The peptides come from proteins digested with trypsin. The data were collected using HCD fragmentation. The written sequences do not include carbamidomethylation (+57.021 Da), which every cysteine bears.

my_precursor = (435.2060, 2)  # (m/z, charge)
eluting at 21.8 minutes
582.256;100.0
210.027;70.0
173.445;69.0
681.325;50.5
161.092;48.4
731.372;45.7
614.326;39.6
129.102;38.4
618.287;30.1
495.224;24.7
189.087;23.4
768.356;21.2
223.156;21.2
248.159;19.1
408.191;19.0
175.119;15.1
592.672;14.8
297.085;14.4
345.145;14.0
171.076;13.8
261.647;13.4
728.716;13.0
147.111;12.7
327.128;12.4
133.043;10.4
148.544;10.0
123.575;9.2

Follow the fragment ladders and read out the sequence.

Neutral precursor mass: 868.397 Da, from m/z 435.2060 at charge 2+.

In the y series, reading runs from the C-terminus and begins at water plus a proton (19.018):
y1 147.111: +128.093 = K
y2 248.159: +101.048 = T
y3 408.191: +160.032 = C(+57.02)
y4 495.224: +87.033 = S
y5 582.256: +87.032 = S
y6 681.325: +99.069 = V
y7 768.356: +87.031 = S
The last y ion falls 101.05 short of MH+, which corresponds to T

The peptide that matches is TSVSSCTK, with a calculated mass of 868.396 Da.

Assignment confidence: near certain, 99%
Labelled peaks: y5 = 582.256; y6 = 681.325; a2 = 161.092; y1-H2O = 129.102; y4 = 495.224; b2 = 189.087; y7 = 768.356; y2 = 248.159; y3 = 408.191; b2-H2O = 171.076; y1 = 147.111; imm. C(cam) = 133.043